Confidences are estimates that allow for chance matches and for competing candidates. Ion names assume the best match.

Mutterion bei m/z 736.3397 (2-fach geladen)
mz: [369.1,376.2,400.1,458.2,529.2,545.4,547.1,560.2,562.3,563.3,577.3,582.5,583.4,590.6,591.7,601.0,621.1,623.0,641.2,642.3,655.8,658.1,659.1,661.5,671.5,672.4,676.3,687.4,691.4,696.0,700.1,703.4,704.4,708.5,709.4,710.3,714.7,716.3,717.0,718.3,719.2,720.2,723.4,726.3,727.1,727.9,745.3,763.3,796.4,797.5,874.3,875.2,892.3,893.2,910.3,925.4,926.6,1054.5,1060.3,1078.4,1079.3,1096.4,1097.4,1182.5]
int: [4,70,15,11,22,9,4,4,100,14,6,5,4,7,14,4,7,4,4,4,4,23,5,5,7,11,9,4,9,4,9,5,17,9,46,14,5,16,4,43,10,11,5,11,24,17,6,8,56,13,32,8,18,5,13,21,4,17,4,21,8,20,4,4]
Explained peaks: 376.2 (y1 +K(+229.16)), 562.3 (y2 +W), 709.4 (y3 +F), 796.4 (y4 +S), 925.4 (y5 +E), 1054.5 (y6 +E), 591.7 (y7(2+) +Q), 547.1 (b4), 676.3 (b5 +E), 763.3 (b6 +S), 910.3 (b7 +F), 1096.4 (b8 +W), 545.4 (y2-NH3), 691.4 (y3-H2O), 400.1 (b3-H2O), 529.2 (b4-H2O), 658.1 (b5-H2O), 745.3 (b6-H2O), 892.3 (b7-H2O), 1078.4 (b8-H2O), 727.1 (p-H2O(2+)), 563.3 (y2 iso1), 710.3 (y3 iso1), 797.5 (y4 iso1), 926.6 (y5 iso1), 1079.3 (b8-H2O iso1), 1097.4 (b8 iso1)
Shortlist:
  EC(+57.02)QEESFWK(+229.16) | 99%
Modified residues: carbamidomethylation on C2 and a TMT 6/10/11-plex tag on K9
Cleavages seen: 7 of 8
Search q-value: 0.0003
Protein match: OCIA domain-containing protein 2 (OCIAD2, Q56VL3)
Protein positions: 45-53
Taxon: Homo sapiens
Precursor neutral mass: 1470.665 Da
Residues the ladder does not order: E1-C2

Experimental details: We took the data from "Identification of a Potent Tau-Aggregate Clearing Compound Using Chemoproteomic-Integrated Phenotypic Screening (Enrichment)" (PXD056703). Species sampled: Homo sapiens. Live SH-SY5Y cells treated with probe (5 µM) ± competitor (25 µM) 30 min; lysis, CuAAC click to biotin-azide, MeOH/CHCl3 precipitation, reduction/alkylation, streptavidin enrichment, on-bead trypsin digestion, TMT labelling, fractionation; Orbitrap Fusion Lumos. The digesting enzyme was trypsin. Which instrument and fragmentation? Orbitrap Fusion Lumos and CID. Expect fragment mass errors of up to 0.5 m/z.